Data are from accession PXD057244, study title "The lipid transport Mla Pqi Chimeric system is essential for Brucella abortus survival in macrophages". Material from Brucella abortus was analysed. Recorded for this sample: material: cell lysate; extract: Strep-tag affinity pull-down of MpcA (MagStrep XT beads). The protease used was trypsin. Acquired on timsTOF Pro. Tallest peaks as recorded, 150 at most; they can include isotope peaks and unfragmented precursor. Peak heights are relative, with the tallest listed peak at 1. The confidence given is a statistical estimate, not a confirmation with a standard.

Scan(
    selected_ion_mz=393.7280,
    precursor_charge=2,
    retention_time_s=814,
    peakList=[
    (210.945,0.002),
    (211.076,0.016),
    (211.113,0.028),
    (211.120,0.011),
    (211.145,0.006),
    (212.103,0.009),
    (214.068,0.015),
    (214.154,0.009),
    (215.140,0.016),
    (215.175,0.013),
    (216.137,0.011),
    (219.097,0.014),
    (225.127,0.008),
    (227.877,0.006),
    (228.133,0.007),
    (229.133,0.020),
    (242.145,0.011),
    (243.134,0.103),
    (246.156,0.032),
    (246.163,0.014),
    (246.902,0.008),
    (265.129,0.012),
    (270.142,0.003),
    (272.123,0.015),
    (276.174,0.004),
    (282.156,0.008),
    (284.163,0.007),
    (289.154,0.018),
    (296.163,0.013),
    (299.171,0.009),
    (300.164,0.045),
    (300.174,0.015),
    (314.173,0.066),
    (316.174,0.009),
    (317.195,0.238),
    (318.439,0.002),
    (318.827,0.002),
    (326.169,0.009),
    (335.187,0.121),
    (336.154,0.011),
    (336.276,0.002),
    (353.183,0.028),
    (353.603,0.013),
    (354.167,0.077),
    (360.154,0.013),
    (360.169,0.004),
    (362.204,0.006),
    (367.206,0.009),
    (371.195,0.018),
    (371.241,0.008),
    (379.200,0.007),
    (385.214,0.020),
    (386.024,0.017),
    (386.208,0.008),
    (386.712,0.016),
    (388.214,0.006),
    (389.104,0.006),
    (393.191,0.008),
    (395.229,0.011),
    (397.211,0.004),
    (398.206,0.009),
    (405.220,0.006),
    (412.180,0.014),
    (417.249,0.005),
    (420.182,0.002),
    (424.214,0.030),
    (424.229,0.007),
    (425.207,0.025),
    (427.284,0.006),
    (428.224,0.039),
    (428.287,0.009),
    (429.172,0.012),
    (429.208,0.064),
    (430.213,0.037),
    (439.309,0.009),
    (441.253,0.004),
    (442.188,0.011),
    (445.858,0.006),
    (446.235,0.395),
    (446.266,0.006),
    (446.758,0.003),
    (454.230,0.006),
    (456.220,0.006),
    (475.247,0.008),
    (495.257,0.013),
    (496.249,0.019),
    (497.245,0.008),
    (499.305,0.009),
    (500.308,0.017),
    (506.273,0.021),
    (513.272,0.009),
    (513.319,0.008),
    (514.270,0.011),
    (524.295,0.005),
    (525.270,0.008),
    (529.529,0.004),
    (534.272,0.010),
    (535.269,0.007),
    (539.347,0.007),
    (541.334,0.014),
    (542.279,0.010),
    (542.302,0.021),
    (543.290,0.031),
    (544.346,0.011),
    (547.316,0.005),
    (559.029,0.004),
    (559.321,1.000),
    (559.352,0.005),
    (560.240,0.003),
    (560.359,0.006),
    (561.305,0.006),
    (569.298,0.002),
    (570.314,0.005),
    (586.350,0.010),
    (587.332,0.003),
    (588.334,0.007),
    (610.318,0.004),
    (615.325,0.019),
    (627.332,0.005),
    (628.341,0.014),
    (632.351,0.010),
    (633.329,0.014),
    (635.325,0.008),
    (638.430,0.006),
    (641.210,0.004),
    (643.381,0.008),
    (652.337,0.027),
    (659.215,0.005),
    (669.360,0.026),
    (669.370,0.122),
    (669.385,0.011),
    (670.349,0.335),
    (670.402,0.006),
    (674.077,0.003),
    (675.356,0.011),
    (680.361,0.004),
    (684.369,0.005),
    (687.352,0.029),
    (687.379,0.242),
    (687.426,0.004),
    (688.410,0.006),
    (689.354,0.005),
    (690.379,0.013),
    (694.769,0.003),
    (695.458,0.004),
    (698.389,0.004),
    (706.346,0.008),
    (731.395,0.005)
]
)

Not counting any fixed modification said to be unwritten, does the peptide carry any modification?
No modifications to list.

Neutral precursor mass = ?
The calculation (m/z − 1.00728) × 2 returns 785.441 Da.

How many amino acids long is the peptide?
Number of residues: 7.

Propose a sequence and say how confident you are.
VQLEAAR
Estimated confidence: 0.99

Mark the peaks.
559.321 [y5], 446.235 [y4], 670.349 [y6-17], 687.379 [y6], 317.195 [y3], 669.370 [y6-18], 335.187 [y6-18^2+], 243.134 [internal-LE], 314.173 [internal-LEA], 429.208 [y4-17], 300.164 [y3-17], 428.224 [y4-18], 430.213 [y4-17 isotope], 246.156 [y2], 353.183 [internal-QLE-18], 229.133 [y2-17], 385.214 [precursor-17^2+], 371.195 [internal-QLE], 215.140 [internal-LE-28], 272.123 [internal-EAA], 296.163 [internal-LEA-18], 228.133 [b2]

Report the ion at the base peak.
Ion: y5. m/z: 559.321. Corresponds to the last 5 residues (LEAAR), charge 1+.

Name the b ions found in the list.
b2.

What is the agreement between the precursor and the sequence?
The error is +2.4 ppm relative to the theoretical m/z of 393.7271.